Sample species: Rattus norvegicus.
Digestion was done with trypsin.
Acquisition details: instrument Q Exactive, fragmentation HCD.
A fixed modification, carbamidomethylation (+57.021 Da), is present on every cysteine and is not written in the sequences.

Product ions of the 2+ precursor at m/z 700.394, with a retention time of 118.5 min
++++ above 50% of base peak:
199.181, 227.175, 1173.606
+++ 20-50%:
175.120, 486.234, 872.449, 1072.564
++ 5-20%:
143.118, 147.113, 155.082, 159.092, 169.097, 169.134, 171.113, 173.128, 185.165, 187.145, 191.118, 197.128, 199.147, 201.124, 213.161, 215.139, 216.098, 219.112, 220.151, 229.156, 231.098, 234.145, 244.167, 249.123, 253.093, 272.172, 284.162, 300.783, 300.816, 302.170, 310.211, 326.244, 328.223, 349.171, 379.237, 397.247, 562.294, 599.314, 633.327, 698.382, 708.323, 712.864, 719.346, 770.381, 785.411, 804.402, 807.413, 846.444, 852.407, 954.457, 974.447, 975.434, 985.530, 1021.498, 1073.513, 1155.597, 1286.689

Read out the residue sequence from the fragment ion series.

The precursor ion (m/z 700.394, charge 2+) has a neutral mass of 1398.773 Da.

y ions: C-terminus first, starting mass water plus a proton (19.018):
y1 147.113: +128.095 = K
y2 234.145: +87.032 = S
y3 349.171: +115.026 = D
y4 486.234: +137.063 = H
y5 599.314: +113.080 = L/I
y6 698.382: +99.068 = V
y7 785.411: +87.029 = S
y8 872.449: +87.038 = S
y9 985.530: +113.081 = L/I
y10 1072.564: +87.034 = S
y11 1173.606: +101.042 = T
y12 1286.689: +113.083 = L/I
From the last y ion up to MH+: 113.09 = L/I

The b series is read from the N-terminus and starts from a proton (1.007):
b2 227.175: +226.168 = tentatively L/I + L/I
b3 328.223: +101.048 = T

The peptide that matches is IITSLSSVLHDSK, with a calculated mass of 1398.772 Da. The ladders do not distinguish L from I.

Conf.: secure
Peaks accounted for:
| m/z | ion |
|---|---|
| 147.113 | y1 |
| 173.128 | internal SL-CO |
| 185.165 | internal VL-CO |
| 187.145 | internal IT-CO |
| 197.128 | internal IT-H2O |
| 199.181 | a2 |
| 201.124 | internal SL |
| 213.161 | internal VL |
| 215.139 | internal IT |
| 227.175 | b2 |
| 234.145 | y2 |
| 253.093 | internal HD |
| 284.162 | internal ITS-H2O |
| 302.170 | internal ITS |
| 310.211 | b3-H2O |
| 328.223 | b3 |
| 349.171 | y3 |
| 397.247 | b4-H2O |
| 486.234 | y4 |
| 599.314 | y5 |
| 698.382 | y6 |
| 785.411 | y7 |
| 872.449 | y8 |
| 985.530 | y9 |
| 1072.564 | y10 |
| 1155.597 | y11-H2O |
| 1173.606 | y11 |
| 1286.689 | y12 |